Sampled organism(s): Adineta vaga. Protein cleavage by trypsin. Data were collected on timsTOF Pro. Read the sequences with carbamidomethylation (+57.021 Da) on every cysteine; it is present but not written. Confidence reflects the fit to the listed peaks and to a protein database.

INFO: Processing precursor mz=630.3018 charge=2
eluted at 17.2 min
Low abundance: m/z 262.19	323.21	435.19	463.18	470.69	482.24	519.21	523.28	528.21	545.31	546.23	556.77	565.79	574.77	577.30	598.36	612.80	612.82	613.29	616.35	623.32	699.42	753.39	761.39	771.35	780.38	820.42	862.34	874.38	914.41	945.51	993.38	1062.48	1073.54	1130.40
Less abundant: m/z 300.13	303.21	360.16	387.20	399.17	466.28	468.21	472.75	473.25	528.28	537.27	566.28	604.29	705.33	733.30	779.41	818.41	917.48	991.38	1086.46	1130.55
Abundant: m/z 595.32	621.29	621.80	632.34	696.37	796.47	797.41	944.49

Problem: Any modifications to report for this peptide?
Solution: No, there is none to report.

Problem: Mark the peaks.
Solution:
* 303.21 = y2+
* 466.28 = y3+
* 595.32 = y4+
* 696.37 = y5+
* 797.41 = y6+
* 944.49 = y7+
* 472.75 = y7++
* 1073.54 = y8+
* 537.27 = y8++
* 1130.55 = y9+
* 565.79 = y9++
* 463.18 = b4+
* 577.30 = y4-H2O+
* 779.41 = y6-H2O+
* 780.38 = y6-NH3+
* 556.77 = y9-H2O++
* 546.23 = b5-H2O+
* 435.19 = a4+
* 621.29 = precursor-H2O++
* 621.80 = precursor-NH3++
* 473.25 = y7++ isotope

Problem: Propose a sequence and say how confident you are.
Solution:
#1 EGEFTTEYKR [0.99]